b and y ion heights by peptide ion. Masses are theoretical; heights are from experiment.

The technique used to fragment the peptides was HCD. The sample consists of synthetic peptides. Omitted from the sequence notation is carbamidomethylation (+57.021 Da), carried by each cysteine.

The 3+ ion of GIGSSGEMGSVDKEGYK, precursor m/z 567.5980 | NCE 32
147.113 43.4 "y1"
171.113 34.9 "b2"
228.134 11.5 "b3"
310.176 8.0 "y2"
315.166 4.8 "b4"
367.198 13.9 "y3"
463.235 5.3 "y8++"
491.746 5.3 "y9++"
496.240 9.0 "y4"
557.266 15.9 "y10++"
621.787 6.4 "y11++"
624.335 17.3 "y5"
650.298 22.0 "y12++"
693.814 28.3 "y13++"
737.330 14.8 "y14++"
739.362 17.6 "y6"
765.841 100.0 "y15++"
838.430 10.8 "y7"
925.463 10.9 "y8"
982.484 43.6 "y9"
1113.525 18.0 "y10"
1299.589 3.3 "y12"

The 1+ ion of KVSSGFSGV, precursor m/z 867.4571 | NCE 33
118.086 9.7 "y1"
175.108 13.9 "y2"
228.171 21.8 "b2"
262.140 63.7 "y3"
315.203 47.3 "b3"
402.235 33.1 "b4"
409.208 22.5 "y4"
459.256 34.4 "b5"
553.262 24.8 "y6"
606.325 100.0 "b6"
640.294 54.0 "y7"
693.357 69.3 "b7"
739.362 17.0 "y8"
750.378 39.3 "b8"

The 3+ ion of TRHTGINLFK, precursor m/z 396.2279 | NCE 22
147.113 32.0 "y1"
198.111 13.5 "b3++"
204.136 0.8 "y3++"
248.635 13.7 "b4++"
258.156 6.1 "b2"
261.158 1.9 "y4++"
277.146 18.1 "b5++"
294.181 16.9 "y2"
317.700 2.7 "y5++"
333.688 10.1 "b6++"
346.211 0.7 "y6++"
390.709 100.0 "b7++"
395.215 38.5 "b3"
396.734 29.2 "y7++"
407.265 8.3 "y3"
447.251 64.0 "b8++"
465.264 3.5 "y8++"
496.263 1.5 "b4"
520.785 9.8 "b9++"
521.308 37.9 "y4"
543.314 2.0 "y9++"
553.284 25.7 "b5"
634.392 12.6 "y5"
666.368 4.7 "b6"
691.414 26.3 "y6"
780.411 9.4 "b7"
792.461 5.0 "y7"
893.495 8.0 "b8"

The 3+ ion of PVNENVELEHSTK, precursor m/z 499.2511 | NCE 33
147.113 22.5 "y1"
197.128 48.1 "b2"
236.629 10.7 "y4++"
248.160 12.0 "y2"
301.151 3.1 "y5++"
311.171 33.8 "b3"
335.193 35.5 "y3"
357.693 18.9 "y6++"
422.214 12.5 "y7++"
440.214 39.5 "b4"
471.748 10.7 "y8++"
472.251 70.2 "y4"
528.770 7.6 "y9++"
554.257 100.0 "b5"
581.280 5.0 "b10++"
593.291 11.7 "y10++"
601.294 60.6 "y5"
624.796 4.8 "b11++"
650.312 43.2 "y11++"
653.325 43.8 "b6"
675.320 3.1 "b12++"
699.847 17.7 "y12++"
714.378 97.0 "y6"
782.368 16.2 "b7"
843.421 87.0 "y7"
942.489 19.0 "y8"
1024.495 2.5 "b9"
1056.532 17.9 "y9"
1185.575 5.2 "y10"

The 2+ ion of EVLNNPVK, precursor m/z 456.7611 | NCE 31
147.113 30.8 "y1"
229.118 12.2 "b2"
229.142 0.8 "y4++"
246.181 7.2 "y2"
342.706 8.5 "y6++"
343.234 73.5 "y3"
457.277 42.2 "y4"
571.320 86.9 "y5"
684.404 100.0 "y6"
783.472 4.9 "y7"

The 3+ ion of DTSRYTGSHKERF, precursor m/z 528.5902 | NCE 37
166.086 37.2 "y1"
217.082 24.9 "b2"
226.119 16.2 "y3++"
322.187 21.5 "y2"
358.696 38.3 "y5++"
402.212 15.1 "y6++"
451.230 54.4 "y3"
579.325 100.0 "y4"
684.344 30.1 "y11++"
781.348 15.2 "b7"
868.380 37.4 "b8"

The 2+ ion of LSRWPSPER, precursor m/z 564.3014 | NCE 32
175.119 100.0 "y1"
201.123 10.1 "b2"
320.682 2.6 "b5++"
357.224 40.8 "b3"
364.198 2.5 "b6++"
386.193 3.5 "y6++"
401.214 7.3 "y3"
412.724 2.8 "b7++"
464.243 8.2 "y7++"
477.246 3.2 "b8++"
488.246 9.8 "y4"
507.759 8.1 "y8++"
543.304 18.0 "b4"
585.299 86.0 "y5"
640.357 3.9 "b5"
727.389 32.0 "b6"
771.378 56.1 "y6"
953.484 61.2 "b8"

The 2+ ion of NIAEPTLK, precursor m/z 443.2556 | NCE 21
147.113 0.9 "y1"
228.134 28.1 "b2"
260.197 0.6 "y2"
294.174 0.2 "y5++"
299.171 3.3 "b3"
329.692 0.6 "y6++"
361.245 0.3 "y3"
386.234 4.1 "y7++"
428.214 0.7 "b4"
458.297 10.0 "y4"
587.340 7.6 "y5"
658.377 100.0 "y6"
739.398 0.1 "b7"
771.461 1.1 "y7"

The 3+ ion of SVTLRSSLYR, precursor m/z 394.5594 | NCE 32
175.119 13.6 "y1"
187.108 7.6 "b2"
288.155 0.5 "b3"
338.182 2.5 "y2"
391.219 2.8 "y6++"
447.761 9.3 "y7++"
451.266 2.5 "y3"
498.285 100.0 "y8++"
504.280 0.4 "b9++"
538.298 3.0 "y4"
547.819 5.7 "y9++"
557.341 0.6 "b5"
625.330 9.8 "y5"
644.373 0.2 "b6"
731.405 0.2 "b7"
781.432 0.1 "y6"

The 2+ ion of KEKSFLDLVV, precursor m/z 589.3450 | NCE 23
118.086 3.9 "y1"
217.155 15.9 "y2"
258.145 1.0 "b2"
330.239 1.7 "y3"
367.216 0.3 "b6++"
386.240 2.0 "b3"
424.729 4.6 "b7++"
445.266 0.6 "y4"
460.776 0.5 "y8++"
473.272 1.9 "b4"
481.271 41.0 "b8++"
530.805 100.0 "b9++"
558.350 0.4 "y5"
620.340 2.3 "b5"
705.418 0.6 "y6"
733.424 6.8 "b6"
792.450 0.4 "y7"
848.451 9.0 "b7"
920.545 1.1 "y8"
961.535 25.4 "b8"
1049.588 2.6 "y9"
1060.604 7.4 "b9"

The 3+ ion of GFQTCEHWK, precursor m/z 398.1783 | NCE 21
147.113 14.9 "y1"
205.097 46.6 "b2"
333.156 4.2 "b3"
333.192 27.3 "y2"
380.166 14.8 "y5++"
430.690 95.1 "y6++"
470.251 12.5 "y3"
494.719 100.0 "y7++"
568.253 2.0 "y8++"
599.294 9.8 "y4"
759.324 18.2 "y5"
860.372 6.3 "y6"